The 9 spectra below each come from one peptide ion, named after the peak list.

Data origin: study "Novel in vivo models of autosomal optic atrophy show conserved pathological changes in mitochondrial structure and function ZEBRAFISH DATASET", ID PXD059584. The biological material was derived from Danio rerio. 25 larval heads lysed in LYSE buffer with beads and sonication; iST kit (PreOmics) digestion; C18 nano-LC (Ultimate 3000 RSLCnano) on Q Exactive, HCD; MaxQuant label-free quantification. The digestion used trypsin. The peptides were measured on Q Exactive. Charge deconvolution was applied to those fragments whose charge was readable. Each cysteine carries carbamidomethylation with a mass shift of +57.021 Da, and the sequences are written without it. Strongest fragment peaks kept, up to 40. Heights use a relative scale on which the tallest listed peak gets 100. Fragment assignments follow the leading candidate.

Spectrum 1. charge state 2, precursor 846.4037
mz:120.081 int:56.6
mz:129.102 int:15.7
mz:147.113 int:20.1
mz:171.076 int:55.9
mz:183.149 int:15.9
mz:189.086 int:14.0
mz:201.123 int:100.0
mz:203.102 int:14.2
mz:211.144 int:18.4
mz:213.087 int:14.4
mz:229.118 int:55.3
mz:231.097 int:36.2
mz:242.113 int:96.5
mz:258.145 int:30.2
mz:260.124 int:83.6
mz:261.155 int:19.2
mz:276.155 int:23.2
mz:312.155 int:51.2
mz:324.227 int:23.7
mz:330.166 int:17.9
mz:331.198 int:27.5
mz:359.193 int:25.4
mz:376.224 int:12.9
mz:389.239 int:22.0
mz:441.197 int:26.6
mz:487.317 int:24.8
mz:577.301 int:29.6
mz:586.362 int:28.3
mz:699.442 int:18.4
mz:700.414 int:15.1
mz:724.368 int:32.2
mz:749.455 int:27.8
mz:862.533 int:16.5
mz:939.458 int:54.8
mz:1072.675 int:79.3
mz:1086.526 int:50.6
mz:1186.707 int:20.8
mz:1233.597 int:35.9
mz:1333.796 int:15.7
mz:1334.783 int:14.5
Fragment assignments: 147.113 is y1+ +K; 276.155 is y2+ +E; 389.239 is y3+ +I; 577.301 is y5+ +GM; 724.368 is y6+ +F; 939.458 is y8+ +SQ; 1086.526 is y9+ +F; 1233.597 is y10+ +F; 229.118 is b2+ +DL; 330.166 is b3+ +T; 129.102 is y1-H2O+; 258.145 is y2-H2O+; 312.155 is b3-H2O+; 441.197 is b4-H2O+; 201.123 is a2+; 203.102 is int TE-CO; 213.087 is int TE-H2O; 231.097 is int TE; 120.081 is immonium F
Call: DLTEFFSQFGMIEK
Probability: 99%
Chemical formula: C78H114N16O24S; Stretches of unproven order: D1-L2, S7-Q8, G10-M11

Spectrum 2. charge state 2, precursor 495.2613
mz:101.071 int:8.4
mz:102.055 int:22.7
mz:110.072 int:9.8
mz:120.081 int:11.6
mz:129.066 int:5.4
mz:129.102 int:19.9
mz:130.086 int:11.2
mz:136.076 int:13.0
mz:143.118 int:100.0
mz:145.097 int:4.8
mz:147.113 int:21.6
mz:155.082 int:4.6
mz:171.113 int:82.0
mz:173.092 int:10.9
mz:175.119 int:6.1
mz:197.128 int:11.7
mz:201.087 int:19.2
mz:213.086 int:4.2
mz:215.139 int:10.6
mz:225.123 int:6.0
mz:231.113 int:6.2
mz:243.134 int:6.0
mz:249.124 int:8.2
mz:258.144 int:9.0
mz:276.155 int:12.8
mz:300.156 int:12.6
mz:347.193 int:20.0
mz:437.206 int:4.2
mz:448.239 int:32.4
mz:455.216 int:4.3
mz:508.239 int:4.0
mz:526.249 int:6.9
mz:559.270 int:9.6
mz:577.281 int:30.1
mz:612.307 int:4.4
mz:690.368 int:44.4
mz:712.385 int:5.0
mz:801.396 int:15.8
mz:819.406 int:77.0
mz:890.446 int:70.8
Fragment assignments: 147.113 is y1+ +K; 276.155 is y2+ +E; 347.193 is y3+ +A; 448.239 is y4+ +T; 577.281 is y5+ +E; 690.368 is y6+ +I; 819.406 is y7+ +E; 890.446 is y8+ +A; 171.113 is b2+ +VA; 300.156 is b3+ +E; 129.102 is y1-H2O+; 130.086 is y1-NH3+; 258.144 is y2-H2O+; 559.270 is y5-H2O+; 801.396 is y7-H2O+; 143.118 is a2+; 145.097 is int TA-CO; 155.082 is int TA-H2O; 173.092 is int TA; 201.087 is int AE; 215.139 is int EI-CO; 225.123 is int EI-H2O; 243.134 is int EI; 102.055 is immonium E
Call: VAEIETAEK
Probability: 99%
Chemical formula: C42H72N10O17; Stretches of unproven order: none

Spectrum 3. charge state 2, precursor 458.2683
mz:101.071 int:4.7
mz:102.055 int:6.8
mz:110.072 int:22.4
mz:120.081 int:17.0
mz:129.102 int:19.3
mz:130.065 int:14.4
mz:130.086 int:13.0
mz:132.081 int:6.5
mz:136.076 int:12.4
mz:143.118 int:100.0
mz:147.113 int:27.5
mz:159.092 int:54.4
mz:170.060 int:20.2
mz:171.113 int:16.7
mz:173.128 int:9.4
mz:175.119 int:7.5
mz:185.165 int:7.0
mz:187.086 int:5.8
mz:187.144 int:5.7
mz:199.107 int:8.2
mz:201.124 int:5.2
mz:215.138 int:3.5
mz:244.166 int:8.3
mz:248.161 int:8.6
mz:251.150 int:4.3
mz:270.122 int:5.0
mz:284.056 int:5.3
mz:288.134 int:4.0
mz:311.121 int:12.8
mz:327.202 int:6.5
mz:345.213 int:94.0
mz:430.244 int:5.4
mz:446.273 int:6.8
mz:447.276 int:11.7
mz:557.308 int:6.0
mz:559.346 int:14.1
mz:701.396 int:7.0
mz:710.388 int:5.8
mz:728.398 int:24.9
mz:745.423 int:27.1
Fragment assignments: 147.113 is y1+ +K; 248.161 is y2+ +T; 345.213 is y3+ +P; 559.346 is y5+ +TI; 745.423 is y6+ +W; 171.113 is b2+ +GI; 129.102 is y1-H2O+; 130.086 is y1-NH3+; 327.202 is y3-H2O+; 728.398 is y6-NH3+; 143.118 is a2+; 187.144 is int TI-CO; 199.107 is int PT; 215.138 is int TI; 270.122 is int WT-H2O; 288.134 is int WT; 159.092 is immonium W
Call: GIWTIPTK
Probability: 95%
Chemical formula: C44H70N10O11; Stretches of unproven order: G1-I2, T4-I5

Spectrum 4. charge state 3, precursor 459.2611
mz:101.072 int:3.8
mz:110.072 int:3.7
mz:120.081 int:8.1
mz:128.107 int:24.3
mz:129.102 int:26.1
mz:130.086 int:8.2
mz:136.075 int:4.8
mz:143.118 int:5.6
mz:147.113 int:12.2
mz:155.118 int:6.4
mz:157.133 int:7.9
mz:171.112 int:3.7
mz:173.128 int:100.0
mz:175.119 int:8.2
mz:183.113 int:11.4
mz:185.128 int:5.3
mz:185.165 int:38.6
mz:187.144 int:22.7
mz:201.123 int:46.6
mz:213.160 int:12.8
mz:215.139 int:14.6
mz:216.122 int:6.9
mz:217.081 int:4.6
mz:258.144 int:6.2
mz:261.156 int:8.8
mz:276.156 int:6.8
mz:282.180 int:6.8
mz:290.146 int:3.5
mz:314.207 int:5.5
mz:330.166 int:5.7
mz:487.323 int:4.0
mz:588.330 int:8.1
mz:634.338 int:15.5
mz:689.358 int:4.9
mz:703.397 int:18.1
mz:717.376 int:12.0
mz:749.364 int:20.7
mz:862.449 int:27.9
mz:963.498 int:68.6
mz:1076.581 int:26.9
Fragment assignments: 147.113 is y1+ +K; 276.156 is y2+ +E; 634.338 is y5+ +TKE; 749.364 is y6+ +D; 862.449 is y7+ +L; 963.498 is y8+ +T; 1076.581 is y9+ +I; 588.330 is y10++ +V; 201.123 is b2+ +VT; 129.102 is y1-H2O+; 130.086 is y1-NH3+; 258.144 is y2-H2O+; 183.113 is b2-H2O+; 282.180 is b3-H2O+; 173.128 is a2+; 185.165 is int VI-CO; 187.144 is int IT-CO; 213.160 is int VI; 215.139 is int IT; 217.081 is int DT; 314.207 is int TVI; 330.166 is int TLD
Call: VTVITLDTKEEK
Probability: 99%
Chemical formula: C60H106N14O22; Stretches of unproven order: V1-T2, T8-E10

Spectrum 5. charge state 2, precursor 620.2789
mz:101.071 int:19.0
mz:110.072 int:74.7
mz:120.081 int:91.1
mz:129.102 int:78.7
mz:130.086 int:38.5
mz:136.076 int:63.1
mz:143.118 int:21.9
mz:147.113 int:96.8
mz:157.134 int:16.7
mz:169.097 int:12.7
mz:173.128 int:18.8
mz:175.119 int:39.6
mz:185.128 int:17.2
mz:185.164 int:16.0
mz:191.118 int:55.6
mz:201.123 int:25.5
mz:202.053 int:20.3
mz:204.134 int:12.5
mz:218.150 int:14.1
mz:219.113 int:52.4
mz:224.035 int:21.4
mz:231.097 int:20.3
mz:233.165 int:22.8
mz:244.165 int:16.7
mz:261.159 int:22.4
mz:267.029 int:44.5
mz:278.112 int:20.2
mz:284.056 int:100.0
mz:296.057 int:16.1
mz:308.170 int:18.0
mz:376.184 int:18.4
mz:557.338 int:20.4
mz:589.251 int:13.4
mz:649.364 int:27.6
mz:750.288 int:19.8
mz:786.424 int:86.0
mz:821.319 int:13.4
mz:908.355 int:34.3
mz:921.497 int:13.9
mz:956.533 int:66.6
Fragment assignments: 147.113 is y1+ +K; 204.134 is y2+ +G; 376.184 is y4+ +GD; 750.288 is y8+; 821.319 is y9+ +A; 908.355 is y10+ +S; 219.113 is b2+ +AF; 129.102 is y1-H2O+; 130.086 is y1-NH3+; 191.118 is a2+; 120.081 is immonium F
Call: AFLSAGDSDGDGK
Probability: 99%
Chemical formula: C51H78N14O22; Stretches of unproven order: A1-F2, G6-D9, G10-D11

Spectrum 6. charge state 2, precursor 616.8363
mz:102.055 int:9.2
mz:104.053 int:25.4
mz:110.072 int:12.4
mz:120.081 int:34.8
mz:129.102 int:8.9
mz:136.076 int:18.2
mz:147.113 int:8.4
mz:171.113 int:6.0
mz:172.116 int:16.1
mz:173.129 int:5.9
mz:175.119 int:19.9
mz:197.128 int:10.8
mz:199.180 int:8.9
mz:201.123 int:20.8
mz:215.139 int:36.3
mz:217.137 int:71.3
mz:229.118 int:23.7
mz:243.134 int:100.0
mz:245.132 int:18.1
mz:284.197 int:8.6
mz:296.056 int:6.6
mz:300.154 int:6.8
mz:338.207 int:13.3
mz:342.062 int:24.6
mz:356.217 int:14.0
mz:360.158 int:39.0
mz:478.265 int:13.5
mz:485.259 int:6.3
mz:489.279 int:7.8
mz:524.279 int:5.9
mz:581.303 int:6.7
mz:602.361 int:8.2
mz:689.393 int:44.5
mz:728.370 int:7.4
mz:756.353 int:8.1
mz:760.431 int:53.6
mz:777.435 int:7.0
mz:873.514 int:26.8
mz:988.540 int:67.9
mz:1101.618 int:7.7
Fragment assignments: 175.119 is y1+ +R; 489.279 is y4+ +QSV; 602.361 is y5+ +L; 689.393 is y6+ +S; 760.431 is y7+ +A; 873.514 is y8+ +L; 988.540 is y9+ +D; 1101.618 is y10+ +L; 245.132 is b2+ +ML; 360.158 is b3+ +D; 217.137 is a2+; 173.129 is int SL-CO; 201.123 is int SL; 229.118 is int LD; 300.154 is int DLA; 104.053 is immonium M
Call: MLDLASLQSVR
Probability: 99%
Chemical formula: C52H93N15O17S; Stretches of unproven order: Q8-V10

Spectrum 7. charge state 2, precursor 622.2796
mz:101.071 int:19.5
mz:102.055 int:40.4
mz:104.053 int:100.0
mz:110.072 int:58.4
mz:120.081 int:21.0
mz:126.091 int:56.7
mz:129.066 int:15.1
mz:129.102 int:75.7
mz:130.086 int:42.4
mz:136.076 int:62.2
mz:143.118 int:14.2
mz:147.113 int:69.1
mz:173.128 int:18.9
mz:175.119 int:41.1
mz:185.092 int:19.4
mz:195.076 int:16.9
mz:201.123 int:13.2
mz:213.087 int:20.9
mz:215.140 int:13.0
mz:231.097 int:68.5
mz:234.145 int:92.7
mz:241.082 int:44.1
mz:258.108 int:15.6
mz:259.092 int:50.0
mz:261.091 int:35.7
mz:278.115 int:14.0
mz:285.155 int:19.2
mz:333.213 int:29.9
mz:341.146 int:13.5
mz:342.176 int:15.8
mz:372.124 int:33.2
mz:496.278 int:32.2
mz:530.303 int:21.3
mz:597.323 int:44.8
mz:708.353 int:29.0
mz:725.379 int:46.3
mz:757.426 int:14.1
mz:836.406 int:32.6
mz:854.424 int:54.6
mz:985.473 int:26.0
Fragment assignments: 147.113 is y1+ +K; 234.145 is y2+ +S; 333.213 is y3+ +V; 496.278 is y4+ +Y; 597.323 is y5+ +T; 725.379 is y6+ +Q; 854.424 is y7+ +E; 985.473 is y8+ +M; 259.092 is b2+ +EE; 129.102 is y1-H2O+; 130.086 is y1-NH3+; 708.353 is y6-NH3+; 836.406 is y7-H2O+; 241.082 is b2-H2O+; 372.124 is b3-H2O+; 102.055 is a1+; 231.097 is a2+; 258.108 is int EQ; 261.091 is int EM; 101.071 is immonium Q; 104.053 is immonium M; 136.076 is immonium Y
Call: EEMEQTYVSK
Probability: 99%
Chemical formula: C52H82N12O21S; Stretches of unproven order: none

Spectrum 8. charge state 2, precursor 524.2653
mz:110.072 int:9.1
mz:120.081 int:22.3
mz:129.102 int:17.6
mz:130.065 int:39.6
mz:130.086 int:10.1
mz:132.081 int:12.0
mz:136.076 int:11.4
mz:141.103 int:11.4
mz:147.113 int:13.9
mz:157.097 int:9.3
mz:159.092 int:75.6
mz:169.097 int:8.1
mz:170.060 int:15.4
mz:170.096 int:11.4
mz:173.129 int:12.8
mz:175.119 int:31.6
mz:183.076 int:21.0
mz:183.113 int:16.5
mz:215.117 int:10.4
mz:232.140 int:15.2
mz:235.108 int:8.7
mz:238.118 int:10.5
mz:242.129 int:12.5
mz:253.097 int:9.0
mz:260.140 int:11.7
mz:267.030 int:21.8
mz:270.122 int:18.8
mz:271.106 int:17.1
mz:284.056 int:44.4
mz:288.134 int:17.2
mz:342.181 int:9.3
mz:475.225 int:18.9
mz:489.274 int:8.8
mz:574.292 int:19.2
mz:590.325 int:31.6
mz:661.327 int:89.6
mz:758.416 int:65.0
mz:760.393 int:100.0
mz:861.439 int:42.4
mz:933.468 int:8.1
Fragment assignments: 175.119 is y1+ +R; 232.140 is y2+ +G; 475.225 is y4+ +NE; 238.118 is y4++; 574.292 is y5+ +V; 661.327 is y6+ +S; 760.393 is y7+ +V; 861.439 is y8+ +T; 288.134 is b2+ +WT; 270.122 is b2-H2O+; 260.140 is a2+; 159.092 is immonium W
Call: WTVSVNEGR
Probability: 99%
Chemical formula: C45H70N14O15; Stretches of unproven order: N6-E7

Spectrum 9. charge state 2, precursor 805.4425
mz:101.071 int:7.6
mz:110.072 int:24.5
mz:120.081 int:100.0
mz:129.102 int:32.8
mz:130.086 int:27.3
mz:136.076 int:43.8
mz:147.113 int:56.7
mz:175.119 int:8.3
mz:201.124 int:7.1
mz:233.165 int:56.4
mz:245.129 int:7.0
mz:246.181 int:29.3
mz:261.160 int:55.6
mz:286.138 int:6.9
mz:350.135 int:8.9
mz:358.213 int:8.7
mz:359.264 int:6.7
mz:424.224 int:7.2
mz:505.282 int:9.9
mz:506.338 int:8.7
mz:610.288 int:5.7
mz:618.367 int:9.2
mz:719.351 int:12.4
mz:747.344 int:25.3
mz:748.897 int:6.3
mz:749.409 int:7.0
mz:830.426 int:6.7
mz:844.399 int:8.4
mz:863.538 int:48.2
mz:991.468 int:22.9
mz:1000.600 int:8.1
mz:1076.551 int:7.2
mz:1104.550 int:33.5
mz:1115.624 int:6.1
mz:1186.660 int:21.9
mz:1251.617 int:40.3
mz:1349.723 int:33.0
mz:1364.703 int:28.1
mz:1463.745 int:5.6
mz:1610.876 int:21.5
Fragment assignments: 147.113 is y1+ +K; 246.181 is y2+ +V; 359.264 is y3+ +L; 506.338 is y4+ +F; 863.538 is y7+ +PFI; 1000.600 is y8+ +H; 1115.624 is y9+ +D; 1186.660 is y10+ +A; 1349.723 is y11+ +Y; 748.897 is y12++ +F; 261.160 is b2+ +LF; 424.224 is b3+ +Y; 610.288 is b5+ +AD; 747.344 is b6+ +H; 844.399 is b7+ +P; 991.468 is b8+ +F; 1104.550 is b9+ +I; 1251.617 is b10+ +F; 1364.703 is b11+ +L; 129.102 is y1-H2O+; 130.086 is y1-NH3+; 233.165 is a2+; 719.351 is a6+; 1076.551 is a9+; 245.129 is int PF; 350.135 is int YAD; 358.213 is int PFI; 505.282 is int PFIF; 618.367 is int PFIFL; 110.072 is immonium H; 120.081 is immonium F; 136.076 is immonium Y
Call: LFYADHPFIFLVK
Probability: 99%
Chemical formula: C83H116N16O17; Stretches of unproven order: none